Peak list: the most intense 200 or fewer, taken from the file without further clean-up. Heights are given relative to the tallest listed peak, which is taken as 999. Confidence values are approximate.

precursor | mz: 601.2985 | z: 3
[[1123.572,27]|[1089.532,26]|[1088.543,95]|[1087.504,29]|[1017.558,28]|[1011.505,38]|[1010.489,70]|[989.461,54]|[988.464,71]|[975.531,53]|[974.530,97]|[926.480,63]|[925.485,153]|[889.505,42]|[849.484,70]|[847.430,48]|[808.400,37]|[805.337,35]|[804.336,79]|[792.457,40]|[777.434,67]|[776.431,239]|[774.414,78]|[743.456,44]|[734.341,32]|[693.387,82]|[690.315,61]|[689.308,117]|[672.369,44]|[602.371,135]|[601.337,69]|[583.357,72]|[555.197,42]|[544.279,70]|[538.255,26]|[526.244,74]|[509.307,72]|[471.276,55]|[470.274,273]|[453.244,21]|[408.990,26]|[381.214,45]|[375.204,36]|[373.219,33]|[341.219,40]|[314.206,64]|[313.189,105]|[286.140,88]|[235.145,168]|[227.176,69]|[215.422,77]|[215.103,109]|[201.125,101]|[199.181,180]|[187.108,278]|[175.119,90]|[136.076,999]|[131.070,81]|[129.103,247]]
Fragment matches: {"175.119": "y1 +R", "526.244": "y4 +GMY", "689.308": "y5 +Y", "804.336": "y6 +D", "988.464": "y8 +AL", "227.176": "b2 +II", "314.206": "b3 +S", "199.181": "a2", "136.076": "immonium Y", "690.315": "y5 M+1", "805.337": "y6 M+1", "989.461": "y8 M+1"}
Best candidate: IISDNTAVALDYGMYR
Posterior probability: 99%
Modified residues: none
Molecular formula: C79H124N20O26S
Calculated mass: 1800.8716 Da
Backbone bonds with an ion: 7 of 15
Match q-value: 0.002
From protein: Heat shock protein 110 (PF3D7_0708800, Q8IC01)
Location: 170-185
Neutral mass: 1800.874 Da
Order not shown by the fragments: D4-V8, A9-L10, G13-Y15

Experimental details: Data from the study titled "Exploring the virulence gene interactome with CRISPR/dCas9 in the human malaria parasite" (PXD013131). The sample derives from Plasmodium falciparum 3D7. Conditions of this sample: strain: 3D7. Protease used: trypsin. Instrument: Q Exactive HF-X; fragmentation: HCD.